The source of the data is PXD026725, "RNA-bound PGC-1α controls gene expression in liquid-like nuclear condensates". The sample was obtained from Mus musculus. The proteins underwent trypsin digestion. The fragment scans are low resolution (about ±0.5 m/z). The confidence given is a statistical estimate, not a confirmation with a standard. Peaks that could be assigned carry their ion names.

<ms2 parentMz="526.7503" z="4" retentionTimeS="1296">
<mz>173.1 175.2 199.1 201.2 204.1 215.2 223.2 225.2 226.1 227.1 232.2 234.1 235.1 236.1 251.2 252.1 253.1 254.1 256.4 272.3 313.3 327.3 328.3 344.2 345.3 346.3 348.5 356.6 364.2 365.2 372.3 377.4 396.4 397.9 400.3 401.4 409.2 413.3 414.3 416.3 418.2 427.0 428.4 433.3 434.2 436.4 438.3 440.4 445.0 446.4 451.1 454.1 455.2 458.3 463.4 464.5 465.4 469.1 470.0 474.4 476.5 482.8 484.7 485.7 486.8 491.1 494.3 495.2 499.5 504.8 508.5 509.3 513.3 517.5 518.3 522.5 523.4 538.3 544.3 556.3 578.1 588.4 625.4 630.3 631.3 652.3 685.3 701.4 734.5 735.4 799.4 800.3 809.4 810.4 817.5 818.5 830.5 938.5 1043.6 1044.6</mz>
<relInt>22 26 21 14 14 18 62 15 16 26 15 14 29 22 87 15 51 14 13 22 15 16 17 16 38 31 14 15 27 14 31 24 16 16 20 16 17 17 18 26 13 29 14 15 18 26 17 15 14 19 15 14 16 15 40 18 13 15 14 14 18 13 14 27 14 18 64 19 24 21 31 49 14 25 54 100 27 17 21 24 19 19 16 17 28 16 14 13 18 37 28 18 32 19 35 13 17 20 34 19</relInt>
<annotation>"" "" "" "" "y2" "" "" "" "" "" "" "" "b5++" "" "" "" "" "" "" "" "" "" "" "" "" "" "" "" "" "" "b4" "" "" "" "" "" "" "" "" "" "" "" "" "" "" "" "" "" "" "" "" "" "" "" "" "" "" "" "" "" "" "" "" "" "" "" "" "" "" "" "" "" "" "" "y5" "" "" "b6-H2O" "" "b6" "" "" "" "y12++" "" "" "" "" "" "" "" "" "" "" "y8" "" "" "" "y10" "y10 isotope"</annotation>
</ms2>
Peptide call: GRGTPSSSDSEPEGELGKEGK
Match probability: 99%
Formula: C84H138N26O37
Calculated mass: 2102.9716 Da
Precursor error: +0.2 ppm
Matched intensity: 12%
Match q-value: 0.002
Species: Mus musculus
Precursor neutral mass: 2102.972 Da
Order not shown by the fragments: G1-T4, S7-D9, S10-E11, P12-E13, G14-L16, G17-E19, G20-K21